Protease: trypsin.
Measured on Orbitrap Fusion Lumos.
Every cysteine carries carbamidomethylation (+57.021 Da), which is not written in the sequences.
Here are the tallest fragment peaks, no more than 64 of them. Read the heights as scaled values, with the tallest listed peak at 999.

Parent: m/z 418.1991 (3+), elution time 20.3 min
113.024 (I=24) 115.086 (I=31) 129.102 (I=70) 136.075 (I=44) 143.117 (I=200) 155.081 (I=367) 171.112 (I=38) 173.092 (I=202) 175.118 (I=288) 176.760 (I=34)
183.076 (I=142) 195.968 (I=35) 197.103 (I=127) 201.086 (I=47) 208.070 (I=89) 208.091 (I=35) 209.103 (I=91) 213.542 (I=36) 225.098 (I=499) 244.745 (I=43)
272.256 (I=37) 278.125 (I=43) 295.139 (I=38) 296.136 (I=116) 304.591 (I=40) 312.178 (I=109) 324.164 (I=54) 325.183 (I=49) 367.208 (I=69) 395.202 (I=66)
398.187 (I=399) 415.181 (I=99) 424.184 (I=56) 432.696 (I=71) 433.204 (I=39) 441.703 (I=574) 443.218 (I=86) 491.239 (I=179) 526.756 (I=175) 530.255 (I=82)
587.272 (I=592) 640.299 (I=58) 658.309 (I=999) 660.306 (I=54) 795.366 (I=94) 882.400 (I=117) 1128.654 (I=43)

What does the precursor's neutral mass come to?
1251.575 Da = 3 × (m/z − 1.00728).

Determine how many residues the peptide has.
The peptide has 12 residues.

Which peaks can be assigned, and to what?
175.118 y1; 312.178 y2; 443.218 y3; 530.255 y4; 587.272 y5; 658.309 y6; 795.366 y7; 398.187 y7++; 882.400 y8; 441.703 y8++; 491.239 y9++; 526.756 y10++; 201.086 b2; 640.299 y6-H2O; 432.696 y8-H2O++; 183.076 b2-H2O; 173.092 a2; 143.117 int(AV-CO); 171.112 int(AV); 197.103 int(SH-CO); 209.103 int(HA); 225.098 int(SH); 278.125 int(SHA-H2O); 296.136 int(SHA); 324.164 int(VSH); 395.202 int(AVSH)

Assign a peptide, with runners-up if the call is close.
{"EAAVSHAGSMHR": "very strong, 99%"}

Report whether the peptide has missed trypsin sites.
No site was missed.

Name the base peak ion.
The identity of the m/z 658.309 peak is y6: the last 6 residues (AGSMHR), charge 1+.

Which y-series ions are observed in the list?
y1, y2, y3, y4, y5, y6, y7, y8, y9 and y10.

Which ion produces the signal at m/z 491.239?
It is y9++ at m/z 491.239: the last 9 residues (VSHAGSMHR), charge 2+.